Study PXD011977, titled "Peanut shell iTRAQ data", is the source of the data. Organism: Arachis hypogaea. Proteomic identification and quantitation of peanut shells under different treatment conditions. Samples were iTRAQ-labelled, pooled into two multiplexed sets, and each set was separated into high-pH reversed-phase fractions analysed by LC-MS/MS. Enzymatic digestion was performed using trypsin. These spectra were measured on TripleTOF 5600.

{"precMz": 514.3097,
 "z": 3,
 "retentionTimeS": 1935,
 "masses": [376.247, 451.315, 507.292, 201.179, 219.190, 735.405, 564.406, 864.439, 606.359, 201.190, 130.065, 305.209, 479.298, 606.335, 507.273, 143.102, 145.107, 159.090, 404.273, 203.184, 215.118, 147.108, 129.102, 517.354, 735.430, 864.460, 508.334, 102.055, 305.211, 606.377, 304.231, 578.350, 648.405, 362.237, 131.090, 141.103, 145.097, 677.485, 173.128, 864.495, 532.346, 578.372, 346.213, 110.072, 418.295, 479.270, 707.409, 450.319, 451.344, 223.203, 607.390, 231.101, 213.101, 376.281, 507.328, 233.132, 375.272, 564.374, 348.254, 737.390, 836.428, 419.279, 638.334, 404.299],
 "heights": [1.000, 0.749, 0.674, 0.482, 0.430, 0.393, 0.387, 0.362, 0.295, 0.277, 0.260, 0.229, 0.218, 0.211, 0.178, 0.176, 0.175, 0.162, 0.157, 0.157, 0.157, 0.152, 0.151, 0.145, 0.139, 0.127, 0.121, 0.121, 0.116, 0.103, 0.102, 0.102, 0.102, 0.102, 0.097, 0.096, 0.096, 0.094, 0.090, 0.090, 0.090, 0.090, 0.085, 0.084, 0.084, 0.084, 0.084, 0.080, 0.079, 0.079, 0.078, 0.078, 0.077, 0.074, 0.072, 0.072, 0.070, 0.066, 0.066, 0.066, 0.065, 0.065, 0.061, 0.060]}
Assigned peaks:
- 376.247: b1
- 451.315: y1
- 507.292: b2
- 735.405: b4
- 564.406: y2
- 864.439: b5
- 606.359: b3
- 479.298: a2
- 102.055: Imm-E
- 305.211: tag ion
- 677.485: y3
- 578.372: a3
- 707.409: a4
- 348.254: a1
Candidates:
1. (+304.21)-AMVEELLK(+304.21) 99%
Modifications: an iTRAQ 8-plex tag on the N-terminus and an iTRAQ 8-plex tag on K8 | Formula: C55[13C]14H121N15[15N]2O19S | Explained intensity: 42% | Measured neutral mass: 1539.907 Da